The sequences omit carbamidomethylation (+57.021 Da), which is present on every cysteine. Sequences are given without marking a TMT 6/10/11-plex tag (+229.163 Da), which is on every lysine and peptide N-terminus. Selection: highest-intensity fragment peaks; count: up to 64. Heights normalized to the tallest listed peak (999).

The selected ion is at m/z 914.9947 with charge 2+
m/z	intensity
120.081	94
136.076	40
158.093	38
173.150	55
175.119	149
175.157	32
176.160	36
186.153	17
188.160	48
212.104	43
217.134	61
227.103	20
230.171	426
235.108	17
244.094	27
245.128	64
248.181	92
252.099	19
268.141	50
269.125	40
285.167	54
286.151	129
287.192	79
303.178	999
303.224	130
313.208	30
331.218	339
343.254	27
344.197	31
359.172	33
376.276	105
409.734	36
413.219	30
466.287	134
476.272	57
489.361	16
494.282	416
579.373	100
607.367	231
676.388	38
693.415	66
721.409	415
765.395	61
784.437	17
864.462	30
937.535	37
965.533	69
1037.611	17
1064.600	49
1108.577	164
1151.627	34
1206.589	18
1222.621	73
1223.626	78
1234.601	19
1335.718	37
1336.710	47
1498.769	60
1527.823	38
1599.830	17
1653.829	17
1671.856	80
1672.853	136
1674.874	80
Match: TYINPFVSFLDQR - low / TYINPFVSFIDQR - low
Mass alone cannot separate the I and L versions.
Neutral mass: 1827.975 Da
What each peak is (best match): 303.178 y2, 230.171 cleaved tag, 494.282 b2, 721.409 b4, 331.218 b1, 607.367 b3, 1108.577 y9, 175.119 y1, 466.287 a2, 303.224 a1, 286.151 y2-NH3, 579.373 a3, 120.081 imm. F, 1223.626 y10 M+1, 1222.621 y10, 965.533 b6, 693.415 a4, 245.128 internal PF, 217.134 internal PF-CO, 765.395 y6, 1498.769 y12, 476.272 b2-H2O, 285.167 y2-H2O, 1064.600 b7, 1336.710 y11 M+1, 212.104 internal NP, 136.076 imm. Y, 158.093 y1-NH3, 1335.718 y11, 937.535 a6, 1151.627 b8, 359.172 internal NPF, 344.197 internal PFV, 864.462 y7, 244.094 internal DQ, 235.108 internal SF

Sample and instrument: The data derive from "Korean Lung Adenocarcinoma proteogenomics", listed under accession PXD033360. The sample is from Homo sapiens. Sample conditions: material: lung tissue; clinical group: never-smoker lung adenocarcinoma without EGFR or ALK alteration; extract: tryptic peptides, high-pH reversed-phase fraction, global proteome; fraction: 23. The protease used was trypsin. Peptides were fragmented with HCD and the spectra were recorded on Q Exactive.